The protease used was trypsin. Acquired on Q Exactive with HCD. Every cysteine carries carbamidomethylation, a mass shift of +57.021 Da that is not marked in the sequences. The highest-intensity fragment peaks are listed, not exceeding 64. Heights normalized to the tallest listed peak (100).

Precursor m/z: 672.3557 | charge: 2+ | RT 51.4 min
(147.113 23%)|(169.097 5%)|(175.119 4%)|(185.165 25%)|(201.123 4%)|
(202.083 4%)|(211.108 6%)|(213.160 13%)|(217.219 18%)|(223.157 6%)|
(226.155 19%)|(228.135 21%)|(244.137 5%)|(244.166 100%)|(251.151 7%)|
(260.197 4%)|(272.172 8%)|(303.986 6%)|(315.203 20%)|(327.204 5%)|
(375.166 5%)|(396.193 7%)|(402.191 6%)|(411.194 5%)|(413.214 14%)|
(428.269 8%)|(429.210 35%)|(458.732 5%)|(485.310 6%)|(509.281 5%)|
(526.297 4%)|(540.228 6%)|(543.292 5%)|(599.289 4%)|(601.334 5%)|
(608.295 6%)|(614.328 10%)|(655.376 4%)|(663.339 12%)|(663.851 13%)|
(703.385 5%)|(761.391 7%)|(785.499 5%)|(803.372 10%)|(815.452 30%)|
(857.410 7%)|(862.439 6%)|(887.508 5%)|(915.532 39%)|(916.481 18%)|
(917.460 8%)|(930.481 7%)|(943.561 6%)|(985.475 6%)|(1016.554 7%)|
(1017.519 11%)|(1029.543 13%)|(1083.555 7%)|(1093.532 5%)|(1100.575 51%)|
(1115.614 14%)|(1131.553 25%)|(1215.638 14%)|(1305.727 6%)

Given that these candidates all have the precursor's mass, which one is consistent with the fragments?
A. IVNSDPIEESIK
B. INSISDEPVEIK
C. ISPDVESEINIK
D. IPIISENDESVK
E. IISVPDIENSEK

Best fit: A

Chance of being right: 0.99
Marked peaks:
- y7+, 815.452
- a2+, 185.165
- y10+, 1131.553
- y1+, 147.113
- b2+, 213.160
- y9+, 1017.519
- y8+, 930.481
- b3+, 327.204
- y2+, 260.197
Probably mixed in: KGQDPYNILAPK/2 at m/z 672.37, with y2+ 244.166, y3+ 315.203, b4+ 429.210, b7+ 803.372, y8+ 915.532, b9+ 1029.543, b10+ 1100.575, y11+ 1215.638